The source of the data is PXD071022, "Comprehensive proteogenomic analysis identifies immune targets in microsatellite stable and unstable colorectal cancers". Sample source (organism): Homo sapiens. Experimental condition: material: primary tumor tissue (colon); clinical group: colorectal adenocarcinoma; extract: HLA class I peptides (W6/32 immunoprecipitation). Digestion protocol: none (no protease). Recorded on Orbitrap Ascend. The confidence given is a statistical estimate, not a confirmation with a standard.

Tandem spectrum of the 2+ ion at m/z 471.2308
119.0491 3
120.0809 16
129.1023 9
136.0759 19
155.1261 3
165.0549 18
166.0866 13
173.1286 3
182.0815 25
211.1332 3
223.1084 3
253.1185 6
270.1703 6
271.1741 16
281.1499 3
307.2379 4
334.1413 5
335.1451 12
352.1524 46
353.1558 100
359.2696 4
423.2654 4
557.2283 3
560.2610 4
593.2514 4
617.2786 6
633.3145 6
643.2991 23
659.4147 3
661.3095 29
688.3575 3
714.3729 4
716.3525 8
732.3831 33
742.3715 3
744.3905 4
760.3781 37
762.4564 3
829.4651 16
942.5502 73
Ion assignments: 182.08 -> y1 +Y | 281.15 -> y2 +V | 560.26 -> b5 | 661.31 -> b6 +T | 760.38 -> b7 +V | 643.30 -> b6-H2O | 742.37 -> b7-H2O | 633.31 -> a6 | 732.38 -> a7 | 136.08 -> Imm-Y
Candidates:
- SQRGMTVY, probability 0.90
PTMs: none
Molecular formula: C39H64N12O13S
Theoretical neutral mass: 940.4437 Da
Precursor error: +3.6 ppm
Bond coverage: 3 of 7
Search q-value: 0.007
From protein: Calponin-1 (CNN1, P51911)
Protein's organism: Homo sapiens
Order taken from the database: S1-M5